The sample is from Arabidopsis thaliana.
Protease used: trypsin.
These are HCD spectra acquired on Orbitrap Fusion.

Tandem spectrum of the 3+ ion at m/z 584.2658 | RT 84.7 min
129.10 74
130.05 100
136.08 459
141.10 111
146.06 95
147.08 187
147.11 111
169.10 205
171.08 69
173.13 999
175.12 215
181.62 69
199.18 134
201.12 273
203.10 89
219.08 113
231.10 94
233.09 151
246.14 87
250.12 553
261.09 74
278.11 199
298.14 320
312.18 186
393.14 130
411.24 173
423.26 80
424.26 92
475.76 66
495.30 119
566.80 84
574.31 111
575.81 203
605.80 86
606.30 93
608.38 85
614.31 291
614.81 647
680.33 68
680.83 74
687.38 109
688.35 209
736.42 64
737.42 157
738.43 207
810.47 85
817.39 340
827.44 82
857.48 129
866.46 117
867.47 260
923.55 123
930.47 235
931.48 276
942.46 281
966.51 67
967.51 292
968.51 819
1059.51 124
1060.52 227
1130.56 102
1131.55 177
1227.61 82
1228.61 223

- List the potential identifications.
  NYDMPAEIENYVHR - 0.99

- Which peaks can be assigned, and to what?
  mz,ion
175.12,y1+ +R
312.18,y2+ +H
411.24,y3+ +V
574.31,y4+ +Y
688.35,y5+ +N
817.39,y6+ +E
930.47,y7+ +I
1059.51,y8+ +E
1130.56,y9+ +A
1227.61,y10+ +P
614.31,y10++
278.11,b2+ +NY
393.14,b3+ +D
605.80,y10-NH3++
261.09,b2-NH3+
250.12,a2+
298.14,internal PAE
136.08,immonium Y
931.48,y7+ isotope